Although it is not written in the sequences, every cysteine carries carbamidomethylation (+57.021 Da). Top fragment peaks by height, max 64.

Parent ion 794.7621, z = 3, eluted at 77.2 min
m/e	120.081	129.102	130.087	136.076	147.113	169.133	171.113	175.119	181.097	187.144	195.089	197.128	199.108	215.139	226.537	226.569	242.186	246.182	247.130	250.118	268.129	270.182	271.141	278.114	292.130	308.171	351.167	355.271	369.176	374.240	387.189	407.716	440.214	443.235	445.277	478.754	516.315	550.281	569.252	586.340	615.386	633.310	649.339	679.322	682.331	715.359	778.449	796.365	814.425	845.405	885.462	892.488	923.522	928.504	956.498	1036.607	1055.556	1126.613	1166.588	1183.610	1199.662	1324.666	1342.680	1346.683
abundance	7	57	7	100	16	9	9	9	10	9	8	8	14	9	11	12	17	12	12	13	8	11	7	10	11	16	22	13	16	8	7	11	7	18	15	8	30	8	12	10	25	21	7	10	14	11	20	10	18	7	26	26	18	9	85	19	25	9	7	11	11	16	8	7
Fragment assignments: y1 +K = 147.113, y2 +V = 246.182, y3 +Q = 374.240, y4 +A = 445.277, y5 +A = 516.315, y6 +V = 615.386, y7 +Y = 778.449, y8 +N = 892.488, y9 +Y = 1055.556, y10 +Q = 1183.610, y11 +Y = 1346.683, b2 +IK = 242.186, b3 +I = 355.271, b8 = 923.522, b9 +L = 1036.607, b10 +Y = 1199.662, y1-H2O = 129.102, y1-NH3 = 130.087, y10-NH3 = 1166.588, b3-H2O++ = 169.133, internal-AAQ = 271.141, internal-PVEN = 440.214, immonium Y = 136.076
Shortlist:
* IKIPVENELYQYNYVAAQVK: 99%
PTMs: none
Elemental formula: C111H172N26O32
Calculated monoisotopic mass: 2381.2631 Da
Intensity explained: 46%
Bonds covered: 14 of 19
Source protein: UvrD/REP helicase (Ferpe_1734, H9UE44)
Protein positions: 300-319
Organism: Fervidobacterium pennivorans

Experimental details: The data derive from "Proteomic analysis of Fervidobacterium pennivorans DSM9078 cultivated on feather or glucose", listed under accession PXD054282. Sample source (organism): Fervidobacterium pennivorans DSM 9078. Sample conditions: strain: DSM 9078; genome: CP003260. The proteins underwent trypsin digestion. Tandem mass spectra were obtained on Orbitrap Exploris 480.